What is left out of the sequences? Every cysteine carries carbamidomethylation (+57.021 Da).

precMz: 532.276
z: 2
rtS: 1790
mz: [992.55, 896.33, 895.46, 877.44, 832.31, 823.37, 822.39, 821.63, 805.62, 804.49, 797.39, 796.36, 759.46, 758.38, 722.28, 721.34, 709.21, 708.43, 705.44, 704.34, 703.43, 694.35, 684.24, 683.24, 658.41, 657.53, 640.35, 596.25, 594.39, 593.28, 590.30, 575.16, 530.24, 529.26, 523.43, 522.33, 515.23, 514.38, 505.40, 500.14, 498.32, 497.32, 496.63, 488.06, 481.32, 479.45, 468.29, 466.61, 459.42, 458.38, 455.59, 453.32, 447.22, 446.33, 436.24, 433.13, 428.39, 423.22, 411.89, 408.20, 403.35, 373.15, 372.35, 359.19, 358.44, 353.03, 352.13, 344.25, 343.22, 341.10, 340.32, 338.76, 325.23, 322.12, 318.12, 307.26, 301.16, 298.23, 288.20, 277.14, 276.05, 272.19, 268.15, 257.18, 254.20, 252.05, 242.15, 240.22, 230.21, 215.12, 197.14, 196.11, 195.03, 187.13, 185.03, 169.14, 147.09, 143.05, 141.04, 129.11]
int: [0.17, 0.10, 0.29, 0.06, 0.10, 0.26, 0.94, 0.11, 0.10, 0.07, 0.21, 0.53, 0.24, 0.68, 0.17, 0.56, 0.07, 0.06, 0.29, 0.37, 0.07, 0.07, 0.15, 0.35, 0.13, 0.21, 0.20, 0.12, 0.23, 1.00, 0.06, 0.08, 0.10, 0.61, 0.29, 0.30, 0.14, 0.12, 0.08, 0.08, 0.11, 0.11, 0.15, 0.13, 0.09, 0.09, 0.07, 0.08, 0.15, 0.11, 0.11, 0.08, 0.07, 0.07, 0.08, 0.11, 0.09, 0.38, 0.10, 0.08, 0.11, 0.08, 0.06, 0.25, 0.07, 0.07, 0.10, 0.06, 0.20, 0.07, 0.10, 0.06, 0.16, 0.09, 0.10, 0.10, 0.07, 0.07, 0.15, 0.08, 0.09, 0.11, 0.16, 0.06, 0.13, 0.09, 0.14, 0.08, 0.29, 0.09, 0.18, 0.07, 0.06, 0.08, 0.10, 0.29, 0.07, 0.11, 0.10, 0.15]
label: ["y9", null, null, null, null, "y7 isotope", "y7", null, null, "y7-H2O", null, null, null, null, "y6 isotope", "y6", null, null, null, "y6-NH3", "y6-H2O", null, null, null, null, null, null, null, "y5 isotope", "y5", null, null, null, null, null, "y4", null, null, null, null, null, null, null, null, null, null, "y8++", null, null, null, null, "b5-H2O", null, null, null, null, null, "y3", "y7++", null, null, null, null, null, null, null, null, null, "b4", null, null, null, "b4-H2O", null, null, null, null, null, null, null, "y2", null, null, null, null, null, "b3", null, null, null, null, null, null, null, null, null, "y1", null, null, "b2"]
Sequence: AGLTQAVM[Oxidation]EK - 99%
Monoisotopic mass: 1062.5379 Da
Matched intensity: 34%
Cleavages seen: 9 of 9
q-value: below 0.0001
Measured neutral mass: 1062.537 Da
Stretches of unproven order: none

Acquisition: The sample was taken from Arabidopsis thaliana. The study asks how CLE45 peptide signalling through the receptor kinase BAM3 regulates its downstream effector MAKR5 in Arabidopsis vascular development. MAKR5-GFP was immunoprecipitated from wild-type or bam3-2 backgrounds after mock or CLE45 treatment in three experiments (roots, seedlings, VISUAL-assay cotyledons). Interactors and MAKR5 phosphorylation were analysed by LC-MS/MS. Sample conditions: treatment: CLE45 peptide; material: roots; dose: 20 nM; time: 3 h treatment; extract: anti-GFP immunoprecipitate, gel lane 15-250 kDa. Digestion of the proteins employed trypsin. Acquisition instrument: Orbitrap Fusion. Fragments were measured at unit resolution, so match them within 0.5 m/z.